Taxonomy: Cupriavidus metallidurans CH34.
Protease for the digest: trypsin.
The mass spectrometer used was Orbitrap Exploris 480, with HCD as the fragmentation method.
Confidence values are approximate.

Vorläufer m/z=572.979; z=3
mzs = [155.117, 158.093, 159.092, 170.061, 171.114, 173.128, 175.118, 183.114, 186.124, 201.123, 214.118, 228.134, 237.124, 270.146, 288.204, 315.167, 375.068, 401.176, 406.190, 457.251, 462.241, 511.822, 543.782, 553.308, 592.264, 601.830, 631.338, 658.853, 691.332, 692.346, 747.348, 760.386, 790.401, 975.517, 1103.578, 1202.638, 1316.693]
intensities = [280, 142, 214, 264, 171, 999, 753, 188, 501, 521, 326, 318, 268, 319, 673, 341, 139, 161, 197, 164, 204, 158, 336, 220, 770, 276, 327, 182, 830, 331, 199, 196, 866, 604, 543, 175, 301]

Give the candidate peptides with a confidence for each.
LSSINVQK[Carbamidomethyl]VVWC[Carbamidomethyl]AR
Confidence: 90%
Alternative assignments: none in contention

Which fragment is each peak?
  158.093 y1-NH3
  159.092 Imm-W
  173.128 a2
  175.118 y1
  183.114 b2-H2O
  186.124 internal NV-CO
  201.123 b2
  214.118 internal NV
  228.134 internal IN
  270.146 b3-H2O
  315.167 internal SIN
  406.190 y3
  543.782 y8-NH3^2
  592.264 y4
  601.830 y9^2
  658.853 y10^2
  691.332 y5
  790.401 y6
  975.517 y7
  1103.578 y8
  1202.638 y9
  1316.693 y10

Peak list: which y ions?
y1, y3, y4, y5, y6, y7, y8, y9 and y10.

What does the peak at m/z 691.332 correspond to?
You are looking at y5 at m/z 691.332, which corresponds to the last 5 residues (VWCAR), charge 1+.